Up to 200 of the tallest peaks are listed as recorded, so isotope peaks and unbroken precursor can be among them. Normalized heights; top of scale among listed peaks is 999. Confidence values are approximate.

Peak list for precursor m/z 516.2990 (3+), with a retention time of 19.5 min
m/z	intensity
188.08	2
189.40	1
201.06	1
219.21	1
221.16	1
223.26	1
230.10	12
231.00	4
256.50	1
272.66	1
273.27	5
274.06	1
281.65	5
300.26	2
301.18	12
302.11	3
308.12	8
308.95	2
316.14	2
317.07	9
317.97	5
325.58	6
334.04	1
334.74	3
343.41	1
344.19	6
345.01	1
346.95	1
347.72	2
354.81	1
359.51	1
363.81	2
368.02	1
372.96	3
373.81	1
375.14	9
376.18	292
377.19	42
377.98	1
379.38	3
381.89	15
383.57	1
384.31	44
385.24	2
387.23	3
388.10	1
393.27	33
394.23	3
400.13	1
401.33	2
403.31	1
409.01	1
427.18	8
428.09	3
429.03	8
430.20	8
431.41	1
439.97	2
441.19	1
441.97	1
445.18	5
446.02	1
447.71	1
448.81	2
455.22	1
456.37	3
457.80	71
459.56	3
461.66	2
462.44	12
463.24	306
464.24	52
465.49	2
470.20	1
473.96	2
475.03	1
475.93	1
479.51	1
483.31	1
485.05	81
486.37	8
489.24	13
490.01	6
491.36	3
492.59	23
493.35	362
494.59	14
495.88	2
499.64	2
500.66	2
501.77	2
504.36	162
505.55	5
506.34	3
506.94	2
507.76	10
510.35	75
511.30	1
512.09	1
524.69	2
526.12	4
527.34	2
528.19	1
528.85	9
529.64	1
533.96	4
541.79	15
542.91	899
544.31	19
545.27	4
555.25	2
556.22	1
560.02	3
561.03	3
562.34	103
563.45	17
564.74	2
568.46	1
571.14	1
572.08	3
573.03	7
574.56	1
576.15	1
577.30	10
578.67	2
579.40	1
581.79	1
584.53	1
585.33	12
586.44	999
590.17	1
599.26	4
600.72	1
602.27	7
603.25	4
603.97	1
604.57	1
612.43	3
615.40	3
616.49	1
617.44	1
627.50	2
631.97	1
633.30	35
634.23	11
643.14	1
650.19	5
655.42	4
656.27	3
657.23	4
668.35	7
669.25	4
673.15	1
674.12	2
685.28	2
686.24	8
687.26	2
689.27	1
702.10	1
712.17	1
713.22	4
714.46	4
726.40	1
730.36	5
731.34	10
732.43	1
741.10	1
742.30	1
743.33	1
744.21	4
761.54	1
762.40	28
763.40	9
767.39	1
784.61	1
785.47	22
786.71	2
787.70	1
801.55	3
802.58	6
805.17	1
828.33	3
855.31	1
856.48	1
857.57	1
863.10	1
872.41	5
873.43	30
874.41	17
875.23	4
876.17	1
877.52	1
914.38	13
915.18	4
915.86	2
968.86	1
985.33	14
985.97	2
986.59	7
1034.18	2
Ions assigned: y1 (376.18) | y2 (463.24) | y3 (562.34) | y4 (633.30) | y5 (762.40) | b6 (785.47) | b6++ (393.27) | b7++ (457.80) | b8++ (493.35) | b9++ (542.91) | b10++ (586.44) | b6-H2O++ (384.31) | p-H2O+++ (510.35) | y1 M+1 (377.19) | y2 M+1 (464.24) | y3 M+1 (563.45) | y4 M+1 (634.23) | y5 M+1 (763.40)
Match: (tmt)-NPASSVEAVSK(tmt)
Confidence in the match: 99%
Lower-ranked matches: none in contention
PTMs: a TMT 6/10/11-plex tag on the N-terminus and a TMT 6/10/11-plex tag on K11
Monoisotopic mass: 1545.8768 Da
Share of listed intensity explained: 79%
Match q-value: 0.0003
From protein: Ubinuclein-1 (UBN1, Q9NPG3)
Residues: 668-678
Organism: Homo sapiens
Measured neutral mass: 1545.875 Da
Residues the ladder does not order: N1-V6

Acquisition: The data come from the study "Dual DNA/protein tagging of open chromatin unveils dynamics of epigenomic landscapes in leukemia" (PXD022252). Sample organism: Homo sapiens. Sample details: material: nuclear lysate; extract: streptavidin enrichment of biotin-tagged chromatin proteins. Peptides were generated by digestion with trypsin. Recorded with CID fragmentation (instrument: LTQ Orbitrap). Low-resolution MS/MS; allow 0.5 m/z on fragment masses.